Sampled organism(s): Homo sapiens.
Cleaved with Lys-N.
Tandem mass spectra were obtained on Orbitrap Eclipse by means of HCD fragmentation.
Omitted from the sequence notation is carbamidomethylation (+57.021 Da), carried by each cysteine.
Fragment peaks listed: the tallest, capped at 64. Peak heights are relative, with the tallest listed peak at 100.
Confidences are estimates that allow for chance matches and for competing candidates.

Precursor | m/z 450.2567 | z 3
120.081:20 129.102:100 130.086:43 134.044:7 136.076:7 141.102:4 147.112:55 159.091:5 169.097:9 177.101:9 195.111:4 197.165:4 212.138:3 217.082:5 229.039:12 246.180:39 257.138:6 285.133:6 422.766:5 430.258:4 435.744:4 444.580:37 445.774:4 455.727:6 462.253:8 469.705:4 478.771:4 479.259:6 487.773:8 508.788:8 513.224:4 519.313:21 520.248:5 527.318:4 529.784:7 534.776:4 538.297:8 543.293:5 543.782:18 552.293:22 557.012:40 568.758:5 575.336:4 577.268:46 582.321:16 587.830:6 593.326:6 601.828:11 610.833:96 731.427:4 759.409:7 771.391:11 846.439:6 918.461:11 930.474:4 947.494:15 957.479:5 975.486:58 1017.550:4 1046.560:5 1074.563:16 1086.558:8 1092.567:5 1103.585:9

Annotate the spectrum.
| m/z | ion |
|---|---|
| 120.081 | imm F |
| 129.102 | y1-H2O |
| 130.086 | y1-NH3 |
| 147.112 | y1 |
| 169.097 | b2-NH3 |
| 217.082 | internal SE |
| 246.180 | y2 |
| 422.766 | y7²⁺ |
| 435.744 | b8-NH3²⁺ |
| 444.580 | p-NH3³⁺ |
| 462.253 | y4 |
| 478.771 | b9-H2O²⁺ |
| 479.259 | b9-NH3²⁺ |
| 487.773 | b9²⁺ |
| 508.788 | y9²⁺ |
| 543.293 | b10-H2O²⁺ |
| 543.782 | b10-NH3²⁺ |
| 552.293 | b10²⁺ |
| 575.336 | y5 |
| 582.321 | y10²⁺ |
| 601.828 | b11²⁺ |
| 610.833 | y11²⁺ |
| 1086.558 | b10-NH3 |
| 1103.585 | b10 |

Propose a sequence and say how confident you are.
KGFGDRLLSEVK
Reliability: 99%
Alternatives: none close